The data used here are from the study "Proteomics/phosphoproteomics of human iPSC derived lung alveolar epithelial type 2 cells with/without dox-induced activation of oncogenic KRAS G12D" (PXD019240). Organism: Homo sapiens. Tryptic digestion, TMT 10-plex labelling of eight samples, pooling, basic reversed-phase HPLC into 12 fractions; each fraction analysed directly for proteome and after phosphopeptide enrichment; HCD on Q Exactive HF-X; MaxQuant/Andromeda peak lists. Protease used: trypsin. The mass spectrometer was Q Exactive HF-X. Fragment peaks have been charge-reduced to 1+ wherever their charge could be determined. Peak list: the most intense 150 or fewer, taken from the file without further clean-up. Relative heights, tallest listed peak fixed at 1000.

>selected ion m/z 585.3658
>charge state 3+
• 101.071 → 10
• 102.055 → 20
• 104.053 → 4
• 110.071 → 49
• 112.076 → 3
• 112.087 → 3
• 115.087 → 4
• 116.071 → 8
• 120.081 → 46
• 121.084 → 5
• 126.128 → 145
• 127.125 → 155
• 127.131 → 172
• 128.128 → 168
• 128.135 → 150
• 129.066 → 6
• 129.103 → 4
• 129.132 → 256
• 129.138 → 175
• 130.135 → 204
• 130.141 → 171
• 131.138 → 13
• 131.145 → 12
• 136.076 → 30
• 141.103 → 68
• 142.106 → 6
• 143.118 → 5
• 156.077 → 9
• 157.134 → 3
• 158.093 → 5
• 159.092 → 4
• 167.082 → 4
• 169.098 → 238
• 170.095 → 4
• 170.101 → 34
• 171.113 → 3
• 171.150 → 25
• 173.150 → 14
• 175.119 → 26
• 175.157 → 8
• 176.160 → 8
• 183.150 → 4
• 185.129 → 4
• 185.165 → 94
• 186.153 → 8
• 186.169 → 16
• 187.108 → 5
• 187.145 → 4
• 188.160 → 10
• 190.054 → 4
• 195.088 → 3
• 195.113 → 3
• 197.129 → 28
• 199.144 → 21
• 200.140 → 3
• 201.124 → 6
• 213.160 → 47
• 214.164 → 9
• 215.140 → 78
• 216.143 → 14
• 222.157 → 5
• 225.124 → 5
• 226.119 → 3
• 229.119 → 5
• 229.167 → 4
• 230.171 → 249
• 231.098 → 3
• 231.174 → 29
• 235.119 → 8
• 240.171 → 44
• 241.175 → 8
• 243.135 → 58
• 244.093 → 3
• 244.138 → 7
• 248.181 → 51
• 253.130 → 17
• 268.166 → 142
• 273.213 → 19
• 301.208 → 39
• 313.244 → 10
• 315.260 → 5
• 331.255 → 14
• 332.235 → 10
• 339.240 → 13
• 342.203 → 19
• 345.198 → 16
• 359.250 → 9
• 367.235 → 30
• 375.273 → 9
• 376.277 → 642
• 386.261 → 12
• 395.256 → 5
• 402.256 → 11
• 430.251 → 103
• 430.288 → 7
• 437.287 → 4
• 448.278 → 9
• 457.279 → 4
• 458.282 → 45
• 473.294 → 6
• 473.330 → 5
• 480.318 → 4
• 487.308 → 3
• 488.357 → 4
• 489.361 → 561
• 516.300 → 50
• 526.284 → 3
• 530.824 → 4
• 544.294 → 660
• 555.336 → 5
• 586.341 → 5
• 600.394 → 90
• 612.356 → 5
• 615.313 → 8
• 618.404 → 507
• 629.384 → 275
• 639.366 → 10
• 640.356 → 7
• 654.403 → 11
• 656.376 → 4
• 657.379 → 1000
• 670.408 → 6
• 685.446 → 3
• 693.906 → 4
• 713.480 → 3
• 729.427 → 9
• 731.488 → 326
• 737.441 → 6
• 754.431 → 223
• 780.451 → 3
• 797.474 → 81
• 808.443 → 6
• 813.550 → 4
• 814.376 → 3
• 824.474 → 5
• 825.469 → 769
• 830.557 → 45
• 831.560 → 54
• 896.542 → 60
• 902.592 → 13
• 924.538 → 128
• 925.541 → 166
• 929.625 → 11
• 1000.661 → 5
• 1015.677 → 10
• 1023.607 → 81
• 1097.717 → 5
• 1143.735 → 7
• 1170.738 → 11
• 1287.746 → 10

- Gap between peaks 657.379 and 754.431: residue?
  Measured gap 97.052 versus residue mass 97.053: a match to proline (P).

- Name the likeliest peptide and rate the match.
  [TMT6plex]-AENIPAVVIEIK[TMT6plex]
Confidence in the match: secure, 99%

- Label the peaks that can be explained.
  * 657.379 = b4
* 825.469 = b6
* 544.294 = b3
* 376.277 = y1
* 489.361 = y2
* 618.404 = y3
* 731.488 = y4
* 629.384 = a4
* 129.132 = reporter
* 230.171 = whole tag
* 169.098 = PA internal
* 754.431 = b5
* 130.135 = reporter
* 129.138 = reporter
* 127.131 = reporter
* 130.141 = reporter
* 128.128 = reporter
* 127.125 = reporter
* 128.135 = reporter
* 126.128 = reporter
* 268.166 = PAV internal
* 924.538 = b7
* 430.251 = b2
* 185.165 = VI-CO internal
* 600.394 = y3-H2O
* 797.474 = a6
* 1023.607 = b8
* 215.140 = IE-CO internal
* 141.103 = PA-CO internal
* 896.542 = a7
* 243.135 = IE internal
* 516.300 = a3
* 213.160 = VI internal
* 830.557 = y5
* 301.208 = b1
* 170.101 = PA internal isotope
* 367.235 = PAVV internal
* 231.174 = whole tag isotope
* 171.150 = VV-CO internal
* 199.144 = VV internal
* 102.055 = Imm-E
* 342.203 = VIE internal
* 273.213 = a1
* 186.169 = VI-CO internal isotope
* 216.143 = IE-CO internal isotope
* 131.138 = reporter
* 131.145 = reporter
* 402.256 = a2
* 929.625 = y6
* 639.366 = b4-H2O
* 359.250 = y1-NH3
* 214.164 = VI internal isotope
* 640.356 = b4-NH3
* 244.138 = IE internal isotope
* 808.443 = b6-NH3
* 142.106 = PA-CO internal isotope
* 143.118 = AV-CO internal
* 1000.661 = y7
* 225.124 = IE-H2O internal
* 1097.717 = y8
* 480.318 = PAVVI internal
* 244.093 = EN internal
* 713.480 = y4-H2O
* 526.284 = b3-H2O
* 171.113 = AV internal

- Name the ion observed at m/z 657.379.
  Ion b4 is the peak at m/z 657.379: the first 4 residues (AENI), charge 1+.

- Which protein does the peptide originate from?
  Proton-coupled zinc antiporter SLC30A1 (SLC30A1, Q9Y6M5), residues 485 to 496.

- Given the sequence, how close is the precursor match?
  Calculated m/z 585.3658 implies an error of 0.0 ppm.